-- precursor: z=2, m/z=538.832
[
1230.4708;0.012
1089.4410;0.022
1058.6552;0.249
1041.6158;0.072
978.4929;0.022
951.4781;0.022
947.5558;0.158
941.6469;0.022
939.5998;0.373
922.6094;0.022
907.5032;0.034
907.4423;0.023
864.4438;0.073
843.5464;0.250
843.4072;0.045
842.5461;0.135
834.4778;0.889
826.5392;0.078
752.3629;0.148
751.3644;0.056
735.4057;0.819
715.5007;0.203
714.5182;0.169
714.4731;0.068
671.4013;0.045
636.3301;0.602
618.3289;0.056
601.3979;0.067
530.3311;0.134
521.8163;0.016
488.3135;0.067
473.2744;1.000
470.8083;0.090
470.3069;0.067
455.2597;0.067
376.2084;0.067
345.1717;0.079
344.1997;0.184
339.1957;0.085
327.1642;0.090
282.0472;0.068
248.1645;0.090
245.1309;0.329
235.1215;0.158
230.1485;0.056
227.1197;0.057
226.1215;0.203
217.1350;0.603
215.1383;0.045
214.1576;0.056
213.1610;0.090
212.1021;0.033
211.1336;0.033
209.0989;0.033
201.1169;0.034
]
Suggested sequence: HPQLLTIVR
Assignment confidence: strong, 90%
Elemental formula: C49H85N15O12; Calculated mass: 1075.6502 Da; Share of listed intensity explained: 12%; Bonds covered: 5 of 8; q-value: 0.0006; Taxon: Oncorhynchus mykiss; Neutral mass: 1075.649 Da
What each peak is:
b2: 235.1215
b3-H2O: 345.1717
y8++: 470.3069
y4: 488.3135
y5: 601.3979
y6: 714.4731
y7: 842.5461
y8: 939.5998

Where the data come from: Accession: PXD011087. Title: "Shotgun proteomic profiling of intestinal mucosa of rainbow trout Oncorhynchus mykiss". The sample was taken from Oncorhynchus mykiss. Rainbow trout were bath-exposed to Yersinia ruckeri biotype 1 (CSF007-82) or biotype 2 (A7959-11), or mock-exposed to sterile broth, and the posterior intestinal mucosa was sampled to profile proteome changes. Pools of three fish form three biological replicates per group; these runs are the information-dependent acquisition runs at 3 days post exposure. Proteins were subjected to digestion with trypsin. Instrument of acquisition: TripleTOF 5600.